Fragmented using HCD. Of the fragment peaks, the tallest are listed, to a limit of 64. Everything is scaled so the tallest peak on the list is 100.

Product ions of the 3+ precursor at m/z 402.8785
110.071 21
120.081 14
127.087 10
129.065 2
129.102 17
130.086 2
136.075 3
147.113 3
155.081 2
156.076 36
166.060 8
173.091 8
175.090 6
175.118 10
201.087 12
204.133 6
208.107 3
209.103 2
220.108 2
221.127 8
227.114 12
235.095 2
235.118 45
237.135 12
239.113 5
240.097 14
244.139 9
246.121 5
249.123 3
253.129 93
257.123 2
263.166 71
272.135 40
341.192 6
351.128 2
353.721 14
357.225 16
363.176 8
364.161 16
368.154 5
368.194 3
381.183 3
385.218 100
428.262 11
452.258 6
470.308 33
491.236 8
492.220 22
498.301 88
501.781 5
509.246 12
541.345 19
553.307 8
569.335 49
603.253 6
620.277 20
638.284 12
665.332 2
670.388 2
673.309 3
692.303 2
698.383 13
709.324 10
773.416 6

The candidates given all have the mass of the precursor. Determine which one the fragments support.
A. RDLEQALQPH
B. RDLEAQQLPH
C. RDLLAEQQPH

C, which is RDLLAEQQPH. Matched b and y fragment ions: 5 for A, 4 for B and 11 for C.

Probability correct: 99%
Explained peaks: 110.071: imm. H, 156.076: y1, 173.091: int AE-CO, 201.087: int AE, 235.118: y2-H2O, 244.139: a2, 253.129: y2, 257.123: int QQ, 272.135: b2, 357.225: a3, 363.176: y3-H2O, 364.161: y3-NH3, 368.194: b3-NH3, 381.183: y3, 385.218: b3, 470.308: a4, 491.236: y4-H2O, 492.220: y4-NH3, 498.301: b4, 509.246: y4, 541.345: a5, 569.335: b5, 620.277: y5-H2O, 638.284: y5, 670.388: a6, 692.303: y6-NH3, 698.383: b6, 709.324: y6